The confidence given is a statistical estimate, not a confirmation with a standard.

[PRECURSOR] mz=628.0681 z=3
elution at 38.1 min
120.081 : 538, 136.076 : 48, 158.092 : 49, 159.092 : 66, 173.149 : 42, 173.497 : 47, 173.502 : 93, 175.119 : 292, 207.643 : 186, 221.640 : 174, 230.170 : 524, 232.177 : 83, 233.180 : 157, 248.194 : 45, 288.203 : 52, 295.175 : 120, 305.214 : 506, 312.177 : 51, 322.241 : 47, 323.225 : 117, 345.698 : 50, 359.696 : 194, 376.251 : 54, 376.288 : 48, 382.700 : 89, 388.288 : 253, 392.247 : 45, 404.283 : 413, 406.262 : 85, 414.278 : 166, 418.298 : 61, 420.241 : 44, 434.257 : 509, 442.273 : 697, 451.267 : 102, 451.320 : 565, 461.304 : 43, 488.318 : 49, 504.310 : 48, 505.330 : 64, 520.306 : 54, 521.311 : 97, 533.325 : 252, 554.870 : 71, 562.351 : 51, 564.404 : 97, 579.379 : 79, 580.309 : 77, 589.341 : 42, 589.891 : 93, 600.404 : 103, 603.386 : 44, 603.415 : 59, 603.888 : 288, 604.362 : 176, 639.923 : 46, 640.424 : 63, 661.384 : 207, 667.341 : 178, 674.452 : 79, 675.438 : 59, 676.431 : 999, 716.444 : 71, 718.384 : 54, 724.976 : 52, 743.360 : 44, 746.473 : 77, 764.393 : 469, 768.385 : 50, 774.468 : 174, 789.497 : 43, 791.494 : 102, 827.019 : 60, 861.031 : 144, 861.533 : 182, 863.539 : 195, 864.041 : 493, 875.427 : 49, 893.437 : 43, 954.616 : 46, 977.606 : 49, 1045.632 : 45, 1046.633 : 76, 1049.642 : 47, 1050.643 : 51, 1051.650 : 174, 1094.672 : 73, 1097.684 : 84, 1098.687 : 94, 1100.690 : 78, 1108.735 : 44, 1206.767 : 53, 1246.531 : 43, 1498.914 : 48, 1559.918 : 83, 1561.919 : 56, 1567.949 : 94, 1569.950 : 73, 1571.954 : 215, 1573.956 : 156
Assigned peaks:
676.431 → y3
451.320 → y1
434.257 → b1
305.214 → whole tag
603.888 → b6++
533.325 → b2
661.384 → b4
604.362 → b3
774.468 → b5
406.262 → a1
674.452 → AGLK[+304.2071] internal
579.379 → y2
746.473 → a5
554.870 → y4++
716.444 → b8++
505.330 → a2
640.424 → y6++ isotope
603.415 → GLK[+304.2071] internal
675.438 → y7++
1206.767 → b6
724.976 → y8++
562.351 → y2-NH3
639.923 → y6++
1108.735 → y4
Putative peptide: [+304.2071]-EVAGLK[+304.2071]PQK[+304.2071]
Match probability: 0.99
Elemental formula: C67[13C]21H151N15[15N]6O22
Calculated mass: 1881.1869 Da
Error: -2.4 ppm
Matched intensity: 33%
Cleavages seen: 8 of 8
Protein's organism: Rattus norvegicus
Residues whose order the peaks leave open: none

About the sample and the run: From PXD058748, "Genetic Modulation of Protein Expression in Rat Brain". Material from Rattus norvegicus was analysed. Sample conditions: material: whole brain. Proteolysis: trypsin. Recorded with HCD fragmentation (instrument: Orbitrap Fusion).